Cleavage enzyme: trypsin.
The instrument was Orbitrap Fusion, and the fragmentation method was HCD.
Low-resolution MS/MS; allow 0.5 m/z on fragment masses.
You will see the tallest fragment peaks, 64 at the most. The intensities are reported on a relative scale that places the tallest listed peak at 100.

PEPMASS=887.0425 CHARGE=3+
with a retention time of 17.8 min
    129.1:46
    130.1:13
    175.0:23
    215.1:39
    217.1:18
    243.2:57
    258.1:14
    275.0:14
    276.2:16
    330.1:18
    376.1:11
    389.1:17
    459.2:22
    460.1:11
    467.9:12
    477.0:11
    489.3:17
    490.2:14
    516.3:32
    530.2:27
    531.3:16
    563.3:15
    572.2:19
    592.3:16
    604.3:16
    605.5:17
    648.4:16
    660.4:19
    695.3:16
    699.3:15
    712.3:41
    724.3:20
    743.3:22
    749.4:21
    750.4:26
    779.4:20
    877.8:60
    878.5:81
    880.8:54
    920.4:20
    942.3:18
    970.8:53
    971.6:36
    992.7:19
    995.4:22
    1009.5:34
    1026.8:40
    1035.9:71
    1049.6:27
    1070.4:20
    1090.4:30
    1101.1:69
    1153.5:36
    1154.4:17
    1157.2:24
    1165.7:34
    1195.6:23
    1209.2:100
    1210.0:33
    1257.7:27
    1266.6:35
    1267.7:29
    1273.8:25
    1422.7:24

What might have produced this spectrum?
LESEMETDCKAPTAGSGQECSTQEK [99%]

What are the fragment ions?
276.2  y2
592.3  y5
695.3  y6
477.0  y8^2
1009.5  y9
1153.5  y11
1422.7  y14
712.3  y14^2
920.4  y18^2
970.8  y19^2
1035.9  y20^2
1101.1  y21^2
1165.7  y22^2
1209.2  y23^2
1273.8  y24^2
243.2  b2
330.1  b3
459.2  b4
129.1  y1-18
258.1  y2-18
572.2  b5-18
215.1  a2
1154.4  y11 M+1